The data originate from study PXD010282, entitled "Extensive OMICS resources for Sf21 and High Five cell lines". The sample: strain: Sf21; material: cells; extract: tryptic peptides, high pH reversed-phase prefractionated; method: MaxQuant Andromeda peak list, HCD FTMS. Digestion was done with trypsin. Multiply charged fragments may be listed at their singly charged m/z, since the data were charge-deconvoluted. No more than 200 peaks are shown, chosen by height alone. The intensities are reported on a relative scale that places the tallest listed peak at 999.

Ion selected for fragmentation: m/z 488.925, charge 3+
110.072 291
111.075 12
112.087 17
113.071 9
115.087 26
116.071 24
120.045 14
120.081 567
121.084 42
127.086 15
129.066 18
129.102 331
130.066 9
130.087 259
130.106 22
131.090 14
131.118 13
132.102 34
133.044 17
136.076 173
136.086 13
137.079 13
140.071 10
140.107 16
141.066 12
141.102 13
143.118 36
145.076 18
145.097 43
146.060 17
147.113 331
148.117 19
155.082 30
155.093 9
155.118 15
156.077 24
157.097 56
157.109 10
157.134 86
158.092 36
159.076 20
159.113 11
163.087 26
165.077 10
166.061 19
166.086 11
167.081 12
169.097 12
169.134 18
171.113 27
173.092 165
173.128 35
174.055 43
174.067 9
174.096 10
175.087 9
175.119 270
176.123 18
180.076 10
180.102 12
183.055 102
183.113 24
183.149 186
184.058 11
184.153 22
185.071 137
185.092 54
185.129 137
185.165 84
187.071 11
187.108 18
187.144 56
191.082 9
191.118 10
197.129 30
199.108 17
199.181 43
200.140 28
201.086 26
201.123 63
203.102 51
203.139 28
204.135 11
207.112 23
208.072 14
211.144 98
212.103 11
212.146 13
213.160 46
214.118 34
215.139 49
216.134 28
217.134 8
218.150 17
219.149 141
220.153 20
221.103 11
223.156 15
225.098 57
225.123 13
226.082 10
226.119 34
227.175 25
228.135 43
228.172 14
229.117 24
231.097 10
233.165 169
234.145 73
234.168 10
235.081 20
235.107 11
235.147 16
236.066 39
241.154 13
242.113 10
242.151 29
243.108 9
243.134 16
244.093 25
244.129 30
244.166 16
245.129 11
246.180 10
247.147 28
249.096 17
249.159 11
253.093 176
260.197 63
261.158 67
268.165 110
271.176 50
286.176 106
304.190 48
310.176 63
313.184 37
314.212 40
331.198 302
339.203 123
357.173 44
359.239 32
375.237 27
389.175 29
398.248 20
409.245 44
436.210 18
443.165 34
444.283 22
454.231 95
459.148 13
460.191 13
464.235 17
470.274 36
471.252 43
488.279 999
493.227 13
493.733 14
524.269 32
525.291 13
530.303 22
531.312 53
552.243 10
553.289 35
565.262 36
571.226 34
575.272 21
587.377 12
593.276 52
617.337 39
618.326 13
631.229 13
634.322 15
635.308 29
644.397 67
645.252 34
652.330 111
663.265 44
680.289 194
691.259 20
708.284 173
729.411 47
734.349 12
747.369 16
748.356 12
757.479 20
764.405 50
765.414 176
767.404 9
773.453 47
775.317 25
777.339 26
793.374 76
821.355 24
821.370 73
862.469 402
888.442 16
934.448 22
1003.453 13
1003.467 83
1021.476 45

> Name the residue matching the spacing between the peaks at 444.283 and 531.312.
The spacing comes out at 87.029. That corresponds to serine (S), residue mass 87.032.

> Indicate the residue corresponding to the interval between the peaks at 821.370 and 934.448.
The match is leucine or isoleucine (L/I): gap 113.078, residue mass 113.084.

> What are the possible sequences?
DHW[Trp->Kynurenin]QHLLSLPSK
Confidence: highly likely

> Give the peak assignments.
147.113 (y1); 129.102 (y1-H2O); 331.198 (y3); 110.072 (H immonium); 130.087 (y1-NH3); 680.289 (a5); 253.093 (b2); 708.284 (b5); 1003.467 (b8-H2O); 793.374 (a6); 234.145 (y2); 821.370 (b6); 644.397 (y6); 225.098 (a2); 157.097 (y3-H2O(2+)); 531.312 (y5); 1021.476 (b8); 313.184 (y3-H2O); 571.226 (b4); 443.165 (b3); 216.134 (y2-H2O); 444.283 (y4); 130.106 (y1-H2O+i); 934.448 (b7); 691.259 (b5-NH3); 235.081 (b2-H2O); 757.479 (y7); 148.117 (y1+i); 131.090 (y1-NH3+i); 111.075 (H immonium+i)

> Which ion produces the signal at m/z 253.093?
Assignment for m/z 253.093: b2, i.e. the first 2 residues (DH), charge 1+.

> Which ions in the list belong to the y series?
y1, y2, y3, y4, y5, y6 and y7.